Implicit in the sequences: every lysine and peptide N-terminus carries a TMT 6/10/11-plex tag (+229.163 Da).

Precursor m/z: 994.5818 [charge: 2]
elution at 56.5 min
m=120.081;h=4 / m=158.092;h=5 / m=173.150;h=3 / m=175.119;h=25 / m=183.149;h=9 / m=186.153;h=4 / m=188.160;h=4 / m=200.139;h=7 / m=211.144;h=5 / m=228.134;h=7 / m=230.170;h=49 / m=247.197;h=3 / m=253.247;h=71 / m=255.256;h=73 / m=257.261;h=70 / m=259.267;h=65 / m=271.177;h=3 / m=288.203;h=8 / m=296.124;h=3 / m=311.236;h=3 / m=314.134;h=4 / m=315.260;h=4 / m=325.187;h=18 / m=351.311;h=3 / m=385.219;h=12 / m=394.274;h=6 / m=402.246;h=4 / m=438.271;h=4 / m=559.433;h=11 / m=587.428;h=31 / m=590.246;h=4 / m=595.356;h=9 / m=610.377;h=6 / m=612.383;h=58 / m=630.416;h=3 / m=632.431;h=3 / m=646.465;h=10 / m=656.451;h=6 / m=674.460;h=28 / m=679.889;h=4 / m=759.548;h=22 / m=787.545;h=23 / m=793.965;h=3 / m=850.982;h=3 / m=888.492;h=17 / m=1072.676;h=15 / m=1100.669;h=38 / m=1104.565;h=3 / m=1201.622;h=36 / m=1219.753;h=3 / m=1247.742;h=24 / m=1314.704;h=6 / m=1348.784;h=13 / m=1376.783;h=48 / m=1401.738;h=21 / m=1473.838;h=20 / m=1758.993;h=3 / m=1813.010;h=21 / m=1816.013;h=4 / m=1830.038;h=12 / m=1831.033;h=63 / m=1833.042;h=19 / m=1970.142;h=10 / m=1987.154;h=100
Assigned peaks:
  175.119 y1 +R
  288.203 y2 +L
  402.246 y3 +N
  612.383 y5 +PI
  888.492 y7 +FE
  1104.565 y9 +SE
  1201.622 y10 +P
  1314.704 y11 +L
  1401.738 y12 +S
  587.428 b1 +K
  674.460 b2 +S
  787.545 b3 +L
  1100.669 b6 +PSE
  1247.742 b7 +F
  1376.783 b8 +E
  1473.838 b9 +P
  793.965 b10++ +I
  850.982 b11++ +N
  158.092 y1-NH3
  271.177 y2-NH3
  385.219 y3-NH3
  595.356 y5-NH3
  656.451 b2-H2O
  679.889 b8-H2O++
  559.433 a1
  646.465 a2
  759.548 a3
  1072.676 a6
  1348.784 a8
  183.149 internal-LP-CO
  200.139 internal-IN-CO
  211.144 internal-LP
  228.134 internal-IN
  296.124 internal-PSE-H2O
  314.134 internal-PSE
  325.187 internal-PIN
  438.271 internal-PINL
  590.246 internal-PSEFE
  120.081 Imm-F
  230.170 intact tag
Peptide: KSLPSEFEPINLR (almost certain, 99%)
Modifications: only the fixed ones
Mass error: -0.9 ppm
Backbone bonds with an ion: 11 of 12
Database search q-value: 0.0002
Neutral mass: 1987.149 Da
Residues the ladder does not order: S5-E6

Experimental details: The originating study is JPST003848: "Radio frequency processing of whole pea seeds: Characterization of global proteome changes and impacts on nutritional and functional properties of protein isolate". Sample source (organism): Lathyrus oleraceus subsp. oleraceus. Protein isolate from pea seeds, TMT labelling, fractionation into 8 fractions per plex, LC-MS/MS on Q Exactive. The sample: material: seed protein isolate. Proteins were cut into peptides with trypsin. The instrument in this experiment was Q Exactive.